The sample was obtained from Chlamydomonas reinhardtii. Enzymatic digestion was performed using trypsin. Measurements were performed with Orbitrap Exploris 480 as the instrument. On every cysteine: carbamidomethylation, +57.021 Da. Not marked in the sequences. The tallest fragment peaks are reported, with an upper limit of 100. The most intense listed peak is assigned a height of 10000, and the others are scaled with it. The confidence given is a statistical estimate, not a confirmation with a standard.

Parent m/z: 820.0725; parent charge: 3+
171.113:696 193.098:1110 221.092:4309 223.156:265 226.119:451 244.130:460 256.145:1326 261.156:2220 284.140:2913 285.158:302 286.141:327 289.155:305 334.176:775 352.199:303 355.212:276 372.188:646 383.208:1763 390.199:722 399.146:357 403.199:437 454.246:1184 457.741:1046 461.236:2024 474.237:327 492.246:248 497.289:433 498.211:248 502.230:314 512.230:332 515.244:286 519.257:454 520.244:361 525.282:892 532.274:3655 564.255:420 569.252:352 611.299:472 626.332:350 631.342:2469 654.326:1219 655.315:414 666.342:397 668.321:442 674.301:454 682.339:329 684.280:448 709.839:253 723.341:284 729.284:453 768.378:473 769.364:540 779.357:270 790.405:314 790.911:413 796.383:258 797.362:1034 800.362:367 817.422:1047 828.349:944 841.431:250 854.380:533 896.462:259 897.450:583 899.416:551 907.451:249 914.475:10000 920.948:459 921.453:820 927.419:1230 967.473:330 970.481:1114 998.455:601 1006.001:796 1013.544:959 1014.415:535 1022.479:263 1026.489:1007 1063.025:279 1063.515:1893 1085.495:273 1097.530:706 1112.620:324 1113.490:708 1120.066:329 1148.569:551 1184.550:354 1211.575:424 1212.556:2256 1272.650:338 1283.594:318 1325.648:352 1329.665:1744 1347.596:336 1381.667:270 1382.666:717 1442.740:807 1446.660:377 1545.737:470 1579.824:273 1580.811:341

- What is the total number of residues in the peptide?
  It has 22 residues.

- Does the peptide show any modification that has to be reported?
  No, there is none to report.

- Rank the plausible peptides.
  YGLNAVCTHLGCVVPWVAAENK
Confidence: confident, 99%

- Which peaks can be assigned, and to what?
  m/z 171.113: GL internal
m/z 193.098: a2
m/z 221.092: b2
m/z 244.130: y2-NH3
m/z 256.145: PW-CO internal
m/z 261.156: y2
m/z 284.140: PW internal
m/z 285.158: GLN internal
m/z 334.176: b3
m/z 352.199: THL internal
m/z 372.188: y3-H2O
m/z 383.208: VPW internal
m/z 390.199: y3
m/z 399.146: CTH internal
m/z 454.246: PWVA internal
m/z 457.741: y8 2+
m/z 461.236: y4
m/z 498.211: VCTH internal
m/z 502.230: b5-NH3
m/z 512.230: CTHL internal
m/z 515.244: y5-NH3
m/z 519.257: b5
m/z 525.282: PWVAA internal
m/z 532.274: y5
m/z 631.342: y6
m/z 654.326: PWVAAE internal
m/z 723.341: b13 2+
m/z 790.405: y14 2+
m/z 790.911: y14 2+ M+1
m/z 817.422: y7
m/z 896.462: y8-H2O
m/z 897.450: y8-NH3
m/z 914.475: y8
m/z 920.948: y16 2+
m/z 921.453: y16 2+ M+1
m/z 970.481: y17 2+
m/z 998.455: b9-H2O
m/z 1006.001: y18 2+
m/z 1013.544: y9
m/z 1026.489: b19-NH3 2+
m/z 1063.025: y19 2+
m/z 1112.620: y10
m/z 1272.650: y11
m/z 1329.665: y12
m/z 1442.740: y13

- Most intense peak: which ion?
  The ion y8 gives the peak at m/z 914.475; it corresponds to the last 8 residues (PWVAAENK), charge 1+.